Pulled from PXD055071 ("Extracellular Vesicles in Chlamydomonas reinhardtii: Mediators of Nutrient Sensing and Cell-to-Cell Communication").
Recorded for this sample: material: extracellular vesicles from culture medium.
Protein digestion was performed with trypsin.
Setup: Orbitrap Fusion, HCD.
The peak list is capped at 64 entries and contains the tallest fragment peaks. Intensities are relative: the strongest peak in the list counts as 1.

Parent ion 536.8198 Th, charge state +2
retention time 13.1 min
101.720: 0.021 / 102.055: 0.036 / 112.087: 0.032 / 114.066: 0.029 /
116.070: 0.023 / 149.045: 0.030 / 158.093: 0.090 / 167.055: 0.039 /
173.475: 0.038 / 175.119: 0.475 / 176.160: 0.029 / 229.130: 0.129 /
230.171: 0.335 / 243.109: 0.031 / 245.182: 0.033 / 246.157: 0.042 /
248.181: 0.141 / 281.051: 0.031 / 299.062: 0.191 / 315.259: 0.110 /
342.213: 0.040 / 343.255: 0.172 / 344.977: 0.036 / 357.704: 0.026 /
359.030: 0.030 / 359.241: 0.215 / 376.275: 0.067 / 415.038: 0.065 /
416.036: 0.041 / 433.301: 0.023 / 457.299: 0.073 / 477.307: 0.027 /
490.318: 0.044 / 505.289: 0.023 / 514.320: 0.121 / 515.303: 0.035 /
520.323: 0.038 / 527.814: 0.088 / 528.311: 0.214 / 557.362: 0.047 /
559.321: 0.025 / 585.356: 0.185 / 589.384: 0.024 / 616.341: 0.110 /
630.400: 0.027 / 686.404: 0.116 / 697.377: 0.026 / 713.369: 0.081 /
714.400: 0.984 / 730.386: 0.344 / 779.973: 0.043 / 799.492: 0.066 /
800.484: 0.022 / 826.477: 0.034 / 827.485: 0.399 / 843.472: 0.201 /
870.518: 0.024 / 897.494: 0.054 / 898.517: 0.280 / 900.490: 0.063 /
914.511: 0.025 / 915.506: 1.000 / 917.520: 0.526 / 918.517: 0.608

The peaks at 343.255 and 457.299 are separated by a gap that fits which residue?
The spacing comes out at 114.044. That corresponds to asparagine (N), residue mass 114.043.

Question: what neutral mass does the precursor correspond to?
Subtract 1.00728 from the m/z and multiply the result by 2: 1071.625 Da.

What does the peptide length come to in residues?
Length: 8 residues.

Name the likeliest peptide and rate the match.
[TMT6plex]-LNGAEIAR [very high]

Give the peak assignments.
102.055 (Imm-E), 112.087 (Imm-R-NH3), 158.093 (y1-NH3), 175.119 (y1), 229.130 (y2-NH3), 230.171 (cleaved tag), 243.109 (int NGA), 246.157 (y2), 315.259 (a1), 342.213 (y3-NH3), 343.255 (b1), 359.241 (y3), 457.299 (b2), 514.320 (b3), 527.814 (precursor-H2O++), 528.311 (precursor-NH3++), 557.362 (a4), 559.321 (y5), 585.356 (b4), 616.341 (y6), 686.404 (a5), 697.377 (b5-NH3), 714.400 (b5), 730.386 (y7), 799.492 (a6), 827.485 (b6), 898.517 (b7)

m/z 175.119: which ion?
m/z 175.119 = y1; the last residue (R), charge 1+.

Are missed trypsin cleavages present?
Zero.

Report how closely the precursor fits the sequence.
A theoretical m/z of 536.8193 puts the error at +1.0 ppm.

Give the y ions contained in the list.
y1, y2, y3, y5, y6 and y7.